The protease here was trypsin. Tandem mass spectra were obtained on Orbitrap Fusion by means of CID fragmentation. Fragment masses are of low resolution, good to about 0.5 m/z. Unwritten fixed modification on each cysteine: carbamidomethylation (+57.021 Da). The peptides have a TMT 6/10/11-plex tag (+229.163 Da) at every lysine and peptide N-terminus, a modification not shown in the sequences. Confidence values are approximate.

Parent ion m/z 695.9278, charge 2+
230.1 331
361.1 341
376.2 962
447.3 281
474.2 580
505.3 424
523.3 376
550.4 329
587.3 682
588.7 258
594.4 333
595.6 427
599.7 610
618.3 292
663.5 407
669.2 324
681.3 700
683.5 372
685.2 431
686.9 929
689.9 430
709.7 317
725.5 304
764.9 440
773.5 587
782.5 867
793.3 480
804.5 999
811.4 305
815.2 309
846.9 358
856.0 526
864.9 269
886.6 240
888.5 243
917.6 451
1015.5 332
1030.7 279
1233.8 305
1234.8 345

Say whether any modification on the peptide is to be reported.
No.

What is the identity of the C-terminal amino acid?
Lysine, symbol K.

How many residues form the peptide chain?
Its length is 7 residues.

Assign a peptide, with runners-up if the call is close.
MIIWLEK, probability 99%

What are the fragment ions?
- 361.1: b1
- 376.2: y1
- 474.2: b2
- 505.3: y2
- 587.3: b3
- 618.3: y3
- 686.9: p-18^2+
- 773.5: b4
- 804.5: y4
- 886.6: b5
- 917.6: y5
- 1015.5: b6
- 1030.7: y6

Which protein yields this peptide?
Transmembrane protein 245 (TMEM245, Q9H330), residues 449 to 455.

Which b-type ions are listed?
b1, b2, b3, b4, b5 and b6.